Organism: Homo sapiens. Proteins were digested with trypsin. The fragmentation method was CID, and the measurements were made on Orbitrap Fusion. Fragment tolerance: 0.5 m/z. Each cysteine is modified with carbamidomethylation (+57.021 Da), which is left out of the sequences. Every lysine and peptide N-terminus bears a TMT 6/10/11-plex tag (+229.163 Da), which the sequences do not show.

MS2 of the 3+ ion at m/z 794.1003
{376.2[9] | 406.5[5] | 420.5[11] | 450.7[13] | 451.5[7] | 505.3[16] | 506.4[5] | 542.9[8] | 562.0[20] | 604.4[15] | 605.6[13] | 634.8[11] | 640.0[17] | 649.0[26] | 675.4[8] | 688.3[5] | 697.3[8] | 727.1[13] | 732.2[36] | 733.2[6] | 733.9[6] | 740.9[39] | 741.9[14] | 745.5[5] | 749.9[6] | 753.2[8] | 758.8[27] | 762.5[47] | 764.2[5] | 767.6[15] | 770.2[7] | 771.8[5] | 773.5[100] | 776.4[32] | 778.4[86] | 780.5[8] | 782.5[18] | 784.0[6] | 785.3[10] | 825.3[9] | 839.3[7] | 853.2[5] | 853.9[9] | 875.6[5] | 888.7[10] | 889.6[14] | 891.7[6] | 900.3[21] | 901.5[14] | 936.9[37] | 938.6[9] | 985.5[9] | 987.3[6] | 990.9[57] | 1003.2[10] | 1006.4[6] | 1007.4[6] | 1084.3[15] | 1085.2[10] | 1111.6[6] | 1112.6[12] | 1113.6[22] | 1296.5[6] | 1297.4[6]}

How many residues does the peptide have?
Peptide length = 19 residues.

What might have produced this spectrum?
  VRQPEGPESSPSPAGAVEK	secure

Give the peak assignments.
376.2 y1 | 450.7 y7^2 | 505.3 y2 | 506.4 y2 M+1 | 542.9 y9^2 | 649.0 b10^2 | 675.4 y4 | 688.3 b11-H2O^2 | 697.3 b11^2 | 732.2 y5 | 733.2 y5 M+1 | 733.9 y13-H2O^2 | 740.9 b12^2 | 785.3 y6-H2O | 825.3 b14^2 | 839.3 b5 | 853.2 b15^2 | 888.7 b16^2 | 900.3 y7 | 901.5 y7 M+1 | 938.6 b17^2 | 987.3 y8 | 1003.2 b18^2 | 1084.3 y9 | 1085.2 y9 M+1 | 1296.5 b10